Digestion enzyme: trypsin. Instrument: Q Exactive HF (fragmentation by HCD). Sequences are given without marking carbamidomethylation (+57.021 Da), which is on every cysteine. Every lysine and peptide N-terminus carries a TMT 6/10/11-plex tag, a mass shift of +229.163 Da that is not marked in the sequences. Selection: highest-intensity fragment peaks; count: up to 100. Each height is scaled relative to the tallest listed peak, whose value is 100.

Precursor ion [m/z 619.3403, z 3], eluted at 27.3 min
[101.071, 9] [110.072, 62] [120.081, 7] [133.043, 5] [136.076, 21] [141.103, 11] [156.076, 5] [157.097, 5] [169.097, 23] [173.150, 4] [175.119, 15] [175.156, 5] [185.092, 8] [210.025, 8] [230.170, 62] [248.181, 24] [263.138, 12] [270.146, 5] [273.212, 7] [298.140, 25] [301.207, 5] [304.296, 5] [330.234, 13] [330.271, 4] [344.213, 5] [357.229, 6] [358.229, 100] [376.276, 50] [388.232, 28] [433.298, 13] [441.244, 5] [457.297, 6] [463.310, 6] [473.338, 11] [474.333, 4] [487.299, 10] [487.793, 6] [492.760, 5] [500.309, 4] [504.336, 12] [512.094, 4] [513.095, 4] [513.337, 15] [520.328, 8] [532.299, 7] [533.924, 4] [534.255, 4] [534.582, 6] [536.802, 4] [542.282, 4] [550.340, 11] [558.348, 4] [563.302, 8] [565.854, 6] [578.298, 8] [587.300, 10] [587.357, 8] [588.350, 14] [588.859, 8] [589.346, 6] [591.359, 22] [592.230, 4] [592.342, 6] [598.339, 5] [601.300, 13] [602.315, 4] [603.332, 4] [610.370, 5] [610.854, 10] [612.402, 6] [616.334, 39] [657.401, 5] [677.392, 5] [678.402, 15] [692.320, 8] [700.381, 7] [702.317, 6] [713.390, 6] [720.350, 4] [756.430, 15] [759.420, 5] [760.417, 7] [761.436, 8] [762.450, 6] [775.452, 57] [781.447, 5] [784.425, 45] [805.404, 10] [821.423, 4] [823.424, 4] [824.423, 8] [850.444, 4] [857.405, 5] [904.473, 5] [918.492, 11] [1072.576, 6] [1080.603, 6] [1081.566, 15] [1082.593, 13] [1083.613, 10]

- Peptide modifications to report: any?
  Modifications to report: none.

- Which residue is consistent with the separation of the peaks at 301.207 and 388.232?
  The gap amounts to 87.025; the matching residue is serine (S) at residue mass 87.032.

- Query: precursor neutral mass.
  Using (m/z − 1.00728) × 3, the mass is 1854.999 Da.

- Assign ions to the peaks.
  376.276  y1
504.336  y2
591.359  y3
678.402  y4
775.452  y5
1072.576  y8
536.802  y8²⁺
301.207  b1
388.232  b2
616.334  b4
713.390  b5
784.425  b6
1081.566  b9
487.299  y2-NH3
563.302  y9-H2O²⁺
273.212  a1
457.297  a3
756.430  a6
298.140  int PAE
101.071  immonium Q
230.170  tag ion

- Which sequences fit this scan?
  ASPMPAPAEPSSQK (very high)

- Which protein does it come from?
  Protein piccolo (Pclo, Q9JKS6), residues 1085 to 1098.

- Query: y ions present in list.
  y1, y2, y3, y4, y5 and y8.

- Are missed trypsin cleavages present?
  Zero missed sites.

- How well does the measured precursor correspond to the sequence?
  A theoretical m/z of 619.3378 puts the error at +4.1 ppm.